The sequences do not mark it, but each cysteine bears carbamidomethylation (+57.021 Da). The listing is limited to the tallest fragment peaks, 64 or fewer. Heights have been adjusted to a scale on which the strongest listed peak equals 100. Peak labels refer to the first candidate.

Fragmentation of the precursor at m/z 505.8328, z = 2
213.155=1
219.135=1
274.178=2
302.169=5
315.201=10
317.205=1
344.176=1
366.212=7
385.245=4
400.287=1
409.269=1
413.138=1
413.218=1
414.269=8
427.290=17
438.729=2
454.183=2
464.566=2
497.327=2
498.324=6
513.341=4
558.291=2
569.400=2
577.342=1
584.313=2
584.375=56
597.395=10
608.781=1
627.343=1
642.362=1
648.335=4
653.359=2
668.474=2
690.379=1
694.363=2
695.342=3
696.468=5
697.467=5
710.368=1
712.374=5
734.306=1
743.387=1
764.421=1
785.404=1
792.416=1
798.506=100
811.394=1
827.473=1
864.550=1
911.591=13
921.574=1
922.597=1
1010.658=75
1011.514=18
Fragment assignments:
- 315.201: y3
- 385.245: internal-K(+86.04)AV
- 414.269: y4
- 427.290: b3
- 498.324: b4
- 513.341: y5
- 569.400: a5
- 584.375: y6
- 597.395: b5
- 696.468: b6
- 798.506: y7
- 864.550: b8
- 911.591: y8
- 1010.658: precursor
Ranked matches:
1. VIK(+86.04)AVVPAK	0.90
Mods: hydroxyisobutyrylation on K3 | Precursor mass error: -2.5 ppm | Bond coverage: 7 of 8 | Residues whose order the peaks leave open: P7-A8

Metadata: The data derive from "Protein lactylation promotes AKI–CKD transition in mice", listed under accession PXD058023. Sample source (organism): Mus musculus. Experimental condition: material: kidney. Enzymatic digestion was performed using trypsin. Spectra were acquired on timsTOF Pro. Fragment m/z values are singly charged equivalents where a charge could be assigned, and as recorded otherwise.